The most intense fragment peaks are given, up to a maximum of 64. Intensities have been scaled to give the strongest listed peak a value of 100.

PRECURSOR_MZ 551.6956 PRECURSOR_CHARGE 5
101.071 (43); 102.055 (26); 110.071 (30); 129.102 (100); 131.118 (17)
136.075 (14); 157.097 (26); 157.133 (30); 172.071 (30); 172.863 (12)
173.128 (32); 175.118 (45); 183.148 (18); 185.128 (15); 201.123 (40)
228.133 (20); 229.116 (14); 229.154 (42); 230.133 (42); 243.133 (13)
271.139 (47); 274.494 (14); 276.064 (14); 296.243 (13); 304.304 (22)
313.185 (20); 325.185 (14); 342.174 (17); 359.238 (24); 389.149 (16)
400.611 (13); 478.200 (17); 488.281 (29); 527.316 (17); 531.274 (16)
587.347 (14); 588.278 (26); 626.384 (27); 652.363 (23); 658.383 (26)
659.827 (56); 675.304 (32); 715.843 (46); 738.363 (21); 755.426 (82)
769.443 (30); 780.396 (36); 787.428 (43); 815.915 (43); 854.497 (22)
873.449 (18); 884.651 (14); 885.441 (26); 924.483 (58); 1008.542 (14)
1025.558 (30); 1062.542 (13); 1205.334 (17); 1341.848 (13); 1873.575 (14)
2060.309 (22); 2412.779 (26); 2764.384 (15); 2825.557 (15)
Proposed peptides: {"VGDKLLEVNGVALQGAEHHEAVEALR": "99%"}
Formula: C119H196N36O39
Monoisotopic mass: 2753.4460 Da
Mass error: -1.6 ppm
Share of listed intensity explained: 62%
Backbone bonds with an ion: 16 of 25
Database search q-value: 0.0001
Protein: Protein scribble homolog (SCRIB, Q14160)
Location: 776-801
Protein's organism: Homo sapiens
Neutral mass: 2753.442 Da
Residues the ladder does not order: V1-G2, D3-L6, N9-G10, L13-Q14, G15-E17, A24-L25
Fragment assignments:
- 101.071: imm(Q)
- 102.055: imm(E)
- 110.071: imm(H)
- 129.102: a(2)
- 157.097: b(2)
- 157.133: internal AL-CO
- 172.071: internal NG
- 175.118: y(1)
- 185.128: internal AL
- 201.123: internal EV-CO
- 228.133: internal GVA
- 229.116: internal EV
- 243.133: internal LE
- 271.139: internal VNG
- 313.185: internal ALQ
- 342.174: internal NGVA
- 359.238: y(3)
- 488.281: y(4)
- 531.274: y(9) 2+
- 587.347: y(5)
- 626.384: b(6)
- 658.383: y(6)
- 659.827: y(12) 2+
- 755.426: b(7)
- 780.396: y(14) 2+
- 787.428: y(7)
- 815.915: y(15) 2+
- 854.497: b(8)
- 885.441: y(17)-NH3 2+
- 924.483: y(8)
- 1008.542: b(10)-NH3
- 1025.558: b(10)

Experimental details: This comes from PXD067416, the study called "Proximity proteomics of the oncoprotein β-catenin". The sample derives from Homo sapiens. Conditions of this sample: strain: HEK293T; material: cells, streptavidin pull-down of biotinylated proteins; treatment: biotin; dose: 500 µM biotin; time: 0.5 h biotin labelling; medium: DMEM with 10% fetal bovine serum. Proteins were proteolysed with trypsin. The instrument in this experiment was LTQ Orbitrap Velos; ions were fragmented by HCD.